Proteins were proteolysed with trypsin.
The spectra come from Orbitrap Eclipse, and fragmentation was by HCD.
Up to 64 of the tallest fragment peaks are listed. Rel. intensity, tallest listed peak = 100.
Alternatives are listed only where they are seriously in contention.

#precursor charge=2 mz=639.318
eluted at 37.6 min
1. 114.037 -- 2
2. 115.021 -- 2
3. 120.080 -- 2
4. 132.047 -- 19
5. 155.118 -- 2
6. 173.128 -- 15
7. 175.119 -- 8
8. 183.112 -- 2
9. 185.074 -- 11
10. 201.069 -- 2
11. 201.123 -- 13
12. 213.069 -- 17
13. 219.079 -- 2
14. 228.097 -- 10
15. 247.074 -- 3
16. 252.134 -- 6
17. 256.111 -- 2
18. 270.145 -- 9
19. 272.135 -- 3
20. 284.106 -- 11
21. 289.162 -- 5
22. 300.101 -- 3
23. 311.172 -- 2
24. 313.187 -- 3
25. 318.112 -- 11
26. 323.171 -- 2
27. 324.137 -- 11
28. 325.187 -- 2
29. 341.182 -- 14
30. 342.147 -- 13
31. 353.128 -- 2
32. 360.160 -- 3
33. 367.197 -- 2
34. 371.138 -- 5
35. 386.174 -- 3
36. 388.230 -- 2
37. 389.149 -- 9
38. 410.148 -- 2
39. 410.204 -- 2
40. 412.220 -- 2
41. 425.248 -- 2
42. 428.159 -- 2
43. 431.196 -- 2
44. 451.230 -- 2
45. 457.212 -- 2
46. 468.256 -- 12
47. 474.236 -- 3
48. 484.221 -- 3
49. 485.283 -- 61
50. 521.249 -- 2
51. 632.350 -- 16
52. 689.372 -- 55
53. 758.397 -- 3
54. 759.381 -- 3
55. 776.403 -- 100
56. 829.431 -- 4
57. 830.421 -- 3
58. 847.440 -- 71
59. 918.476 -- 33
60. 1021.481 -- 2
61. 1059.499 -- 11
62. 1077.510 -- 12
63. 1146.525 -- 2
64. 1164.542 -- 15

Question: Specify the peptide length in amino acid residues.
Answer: 11 residues long.

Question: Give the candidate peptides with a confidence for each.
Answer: (ac)-MGSIALQSWSR
Chance of being right: 0.99

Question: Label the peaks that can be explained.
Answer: 175.119 [y1]; 213.069 [b2-H2O]; 300.101 [b3-H2O]; 313.187 [ALQ internal]; 318.112 [b3]; 431.196 [b4]; 484.221 [b5-H2O]; 758.397 [y6-H2O]; 759.381 [y6-NH3]; 776.403 [y6]; 829.431 [y7-H2O]; 847.440 [y7]

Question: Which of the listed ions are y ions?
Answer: y1, y6 and y7.

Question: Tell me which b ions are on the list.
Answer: b3 and b4.

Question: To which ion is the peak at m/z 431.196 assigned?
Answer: For m/z 431.196, the assignment is b4: the first 4 residues (MGSI), charge 1+.